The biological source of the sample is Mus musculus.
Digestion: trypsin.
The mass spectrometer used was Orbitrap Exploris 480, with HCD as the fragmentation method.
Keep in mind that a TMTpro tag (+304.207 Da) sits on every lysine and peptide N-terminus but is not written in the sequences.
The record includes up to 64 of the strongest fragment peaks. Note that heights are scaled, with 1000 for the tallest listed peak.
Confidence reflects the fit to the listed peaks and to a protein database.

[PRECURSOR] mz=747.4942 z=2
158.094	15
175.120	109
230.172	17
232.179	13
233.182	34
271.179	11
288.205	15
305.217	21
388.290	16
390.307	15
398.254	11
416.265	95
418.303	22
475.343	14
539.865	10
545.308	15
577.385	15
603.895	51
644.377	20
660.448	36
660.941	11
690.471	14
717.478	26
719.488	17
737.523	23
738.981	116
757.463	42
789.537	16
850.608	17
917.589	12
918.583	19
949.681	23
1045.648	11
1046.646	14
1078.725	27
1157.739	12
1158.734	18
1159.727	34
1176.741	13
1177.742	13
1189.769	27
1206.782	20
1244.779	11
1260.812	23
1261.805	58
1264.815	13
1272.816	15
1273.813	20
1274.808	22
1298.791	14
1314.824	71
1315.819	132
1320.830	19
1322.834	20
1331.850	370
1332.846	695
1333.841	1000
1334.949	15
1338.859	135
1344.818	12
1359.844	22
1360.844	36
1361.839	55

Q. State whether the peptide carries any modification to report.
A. No reportable modification.

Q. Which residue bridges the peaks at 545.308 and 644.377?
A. A residue mass of 99.068, that of valine (V), matches the observed gap of 99.069.

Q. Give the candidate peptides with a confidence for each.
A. KLVEQLR (0.99)

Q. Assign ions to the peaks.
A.
738.981  prec-NH3(2+)
175.120  y1
416.265  y3
603.895  b5(2+)
757.463  y6
1078.725  b4
949.681  b3
737.523  b1
305.217  whole tag
644.377  y5
1206.782  b5
850.608  b2
545.308  y4
288.205  y2
158.094  y1-NH3
271.179  y2-NH3
398.254  y3-H2O
539.865  b4(2+)

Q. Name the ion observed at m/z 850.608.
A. The signal at m/z 850.608 is annotated b2: the first 2 residues (KL), charge 1+.

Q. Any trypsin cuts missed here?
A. 1 missed: after K1.